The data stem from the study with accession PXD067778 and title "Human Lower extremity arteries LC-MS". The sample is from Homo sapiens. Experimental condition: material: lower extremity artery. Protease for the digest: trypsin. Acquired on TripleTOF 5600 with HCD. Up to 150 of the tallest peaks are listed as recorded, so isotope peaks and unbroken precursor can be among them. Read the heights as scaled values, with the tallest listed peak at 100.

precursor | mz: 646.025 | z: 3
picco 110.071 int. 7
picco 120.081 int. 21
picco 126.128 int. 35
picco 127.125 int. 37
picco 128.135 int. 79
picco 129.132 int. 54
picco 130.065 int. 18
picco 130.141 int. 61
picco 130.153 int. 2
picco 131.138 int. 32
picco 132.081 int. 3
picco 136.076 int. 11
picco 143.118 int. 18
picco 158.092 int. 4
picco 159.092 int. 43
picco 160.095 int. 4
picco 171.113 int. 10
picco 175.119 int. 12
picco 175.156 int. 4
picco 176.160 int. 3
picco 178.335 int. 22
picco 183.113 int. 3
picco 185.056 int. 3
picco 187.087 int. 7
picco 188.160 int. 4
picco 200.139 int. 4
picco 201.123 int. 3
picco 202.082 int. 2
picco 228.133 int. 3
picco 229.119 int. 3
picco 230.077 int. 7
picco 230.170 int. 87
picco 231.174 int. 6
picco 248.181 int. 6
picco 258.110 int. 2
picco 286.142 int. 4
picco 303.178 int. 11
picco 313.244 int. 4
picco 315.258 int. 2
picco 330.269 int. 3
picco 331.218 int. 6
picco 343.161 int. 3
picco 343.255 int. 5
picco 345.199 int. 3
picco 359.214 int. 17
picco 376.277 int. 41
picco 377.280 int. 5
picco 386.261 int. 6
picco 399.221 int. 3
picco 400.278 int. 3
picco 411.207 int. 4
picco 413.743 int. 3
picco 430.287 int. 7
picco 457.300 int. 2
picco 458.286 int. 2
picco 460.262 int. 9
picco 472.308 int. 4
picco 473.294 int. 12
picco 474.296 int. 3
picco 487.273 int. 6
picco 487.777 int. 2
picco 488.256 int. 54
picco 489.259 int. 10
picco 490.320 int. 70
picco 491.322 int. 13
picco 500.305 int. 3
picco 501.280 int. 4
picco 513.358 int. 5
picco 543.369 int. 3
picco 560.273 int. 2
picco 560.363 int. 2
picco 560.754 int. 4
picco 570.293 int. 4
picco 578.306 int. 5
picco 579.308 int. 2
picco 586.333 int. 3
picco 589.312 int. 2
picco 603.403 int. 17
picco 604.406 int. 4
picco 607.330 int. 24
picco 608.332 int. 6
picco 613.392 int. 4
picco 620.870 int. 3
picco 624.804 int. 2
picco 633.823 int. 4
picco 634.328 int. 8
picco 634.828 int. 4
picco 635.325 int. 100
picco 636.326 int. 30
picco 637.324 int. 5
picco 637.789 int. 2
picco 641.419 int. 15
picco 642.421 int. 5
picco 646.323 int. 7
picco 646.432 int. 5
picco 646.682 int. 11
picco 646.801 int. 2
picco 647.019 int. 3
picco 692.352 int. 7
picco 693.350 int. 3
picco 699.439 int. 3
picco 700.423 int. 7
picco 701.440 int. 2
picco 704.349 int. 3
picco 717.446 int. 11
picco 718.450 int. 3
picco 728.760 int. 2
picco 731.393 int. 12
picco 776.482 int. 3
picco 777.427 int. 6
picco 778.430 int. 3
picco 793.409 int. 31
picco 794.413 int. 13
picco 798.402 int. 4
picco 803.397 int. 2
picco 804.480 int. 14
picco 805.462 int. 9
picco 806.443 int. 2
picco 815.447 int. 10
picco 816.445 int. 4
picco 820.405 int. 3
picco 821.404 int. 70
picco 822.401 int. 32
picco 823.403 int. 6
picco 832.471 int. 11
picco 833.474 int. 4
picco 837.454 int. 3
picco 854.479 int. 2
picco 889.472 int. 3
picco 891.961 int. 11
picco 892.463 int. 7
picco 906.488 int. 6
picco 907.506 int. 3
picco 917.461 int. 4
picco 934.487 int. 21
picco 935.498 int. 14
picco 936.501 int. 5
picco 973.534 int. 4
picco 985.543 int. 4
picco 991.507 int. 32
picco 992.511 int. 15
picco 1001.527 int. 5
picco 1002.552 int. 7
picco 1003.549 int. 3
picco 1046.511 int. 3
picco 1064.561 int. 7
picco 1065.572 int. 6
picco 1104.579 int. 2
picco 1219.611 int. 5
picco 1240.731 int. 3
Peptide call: [TMT6plex]-EEFWLGLDNLNK[TMT6plex]
Confidence: confident
Elemental formula: C84[13C]8H140N18[15N]2O25
Theoretical neutral mass: 1935.0508 Da
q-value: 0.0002
From protein: Tenascin (TNC, P24821)
Position in protein: 2052-2063
Observed mass: 1935.053 Da
Stretches of unproven order: none
Fragment annotation: 635.325 -> b3; 230.170 -> tag ion; 128.135 -> tag reporter; 490.320 -> y2; 821.404 -> b4; 130.141 -> tag reporter; 488.256 -> b2; 129.132 -> tag reporter; 159.092 -> Imm-W; 376.277 -> y1; 127.125 -> tag reporter; 126.128 -> tag reporter; 822.401 -> b4 iso1; 991.507 -> b6; 131.138 -> tag reporter; 793.409 -> a4; 636.326 -> b3 iso1; 607.330 -> a3; 934.487 -> b5; 120.081 -> Imm-F; 143.118 -> int LG-CO; 359.214 -> b1; 603.403 -> y3; 992.511 -> b6 iso1; 935.498 -> b5 iso1; 794.413 -> a4 iso1; 491.322 -> y2 iso1; 473.294 -> y2-NH3; 717.446 -> y4; 832.471 -> y5; 171.113 -> int LG; 815.447 -> y5-NH3; 489.259 -> b2 iso1; 460.262 -> a2; 700.423 -> y4-NH3; 230.077 -> int DN; 331.218 -> a1; 608.332 -> a3 iso1; 823.403 -> b4 iso2; 906.488 -> a5; 231.174 -> tag ion iso1; 936.501 -> b5 iso2; 377.280 -> y1 iso1; 1219.611 -> b8; 637.324 -> b3 iso2; 286.142 -> int GLD; 472.308 -> y2-H2O; 200.139 -> int NL-CO; 833.474 -> y5 iso1; 604.406 -> y3 iso1; 160.095 -> Imm-W iso1; 816.445 -> y5-NH3 iso1; 718.450 -> y4 iso1; 474.296 -> y2-NH3 iso1; 699.439 -> y4-H2O; 229.119 -> int LD; 343.161 -> int LDN; 201.123 -> int LD-CO; 399.221 -> int LGLD; 228.133 -> int NL; 803.397 -> b4-H2O; 202.082 -> int DN-CO